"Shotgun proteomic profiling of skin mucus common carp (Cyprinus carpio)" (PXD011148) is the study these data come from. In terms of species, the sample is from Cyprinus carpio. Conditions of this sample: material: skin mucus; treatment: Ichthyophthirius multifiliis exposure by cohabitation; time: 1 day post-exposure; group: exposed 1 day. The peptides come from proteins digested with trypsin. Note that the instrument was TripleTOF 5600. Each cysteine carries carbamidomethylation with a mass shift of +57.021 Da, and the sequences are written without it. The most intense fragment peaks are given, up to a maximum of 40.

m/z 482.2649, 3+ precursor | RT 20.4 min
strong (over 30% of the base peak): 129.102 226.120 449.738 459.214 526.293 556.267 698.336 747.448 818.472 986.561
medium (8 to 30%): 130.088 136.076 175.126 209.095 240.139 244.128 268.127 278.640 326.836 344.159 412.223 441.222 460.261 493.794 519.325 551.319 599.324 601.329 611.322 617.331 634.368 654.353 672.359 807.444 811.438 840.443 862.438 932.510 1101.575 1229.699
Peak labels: 519.325 y4 | 634.368 y5 +D | 747.448 y6 +I | 818.472 y7 +A | 986.561 y9 +PA | 493.794 y9^2+ | 1101.575 y10 +D | 1229.699 y11 +K | 459.214 b4 | 556.267 b5 +P | 278.640 b5^2+ | 698.336 b7 +AA | 811.438 b8 +I | 129.102 y1-H2O | 130.088 y1-NH3 | 617.331 y5-NH3 | 244.128 int. KD
Call: SQKDPAAIDKLMK
Certainty: 99%
Modifications: none; Molecular formula: C62H109N17O20S; Precursor error: -1.9 ppm; Cleavages seen: 8 of 12; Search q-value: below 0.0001